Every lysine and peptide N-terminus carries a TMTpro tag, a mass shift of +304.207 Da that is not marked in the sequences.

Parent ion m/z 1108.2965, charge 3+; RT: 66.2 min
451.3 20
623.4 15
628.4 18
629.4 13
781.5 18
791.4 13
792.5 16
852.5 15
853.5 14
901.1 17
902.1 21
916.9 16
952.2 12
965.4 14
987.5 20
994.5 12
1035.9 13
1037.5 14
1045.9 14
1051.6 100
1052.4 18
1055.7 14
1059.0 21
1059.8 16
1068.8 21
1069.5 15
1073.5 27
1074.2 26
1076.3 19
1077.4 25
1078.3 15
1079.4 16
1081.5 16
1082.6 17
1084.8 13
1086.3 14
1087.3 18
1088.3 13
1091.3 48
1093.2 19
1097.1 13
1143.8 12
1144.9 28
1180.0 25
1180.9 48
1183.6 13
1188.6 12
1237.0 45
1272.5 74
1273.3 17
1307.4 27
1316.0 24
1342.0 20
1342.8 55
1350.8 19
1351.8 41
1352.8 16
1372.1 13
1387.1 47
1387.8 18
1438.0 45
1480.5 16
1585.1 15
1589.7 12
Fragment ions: 451.3 [y1], 623.4 [y3], 781.5 [y5], 852.5 [y6], 901.1 [b22+++], 965.4 [y7 or b3], 1037.5 [b14++ or y20-H2O++], 1073.5 [b15++], 1084.8 [b4-H2O], 1180.0 [b18++ or y22++], 1350.8 [b22++]
Potential peptides:
1) KVEHEISEGNVATAAAAALASAATK: 90%
Molecular formula: C126[13C]21H247N33[15N]6O46; Calculated mass: 3321.8714 Da; Intensity explained: 14%; Bonds covered: 5 of 24; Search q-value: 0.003; Protein's organism: Homo sapiens; Precursor neutral mass: 3321.868 Da

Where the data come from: Origin (species): Homo sapiens. The peptides come from proteins digested with trypsin. Spectra from Orbitrap Fusion Lumos, fragmentation method CID. MS2 resolution: low (0.5 m/z tolerance).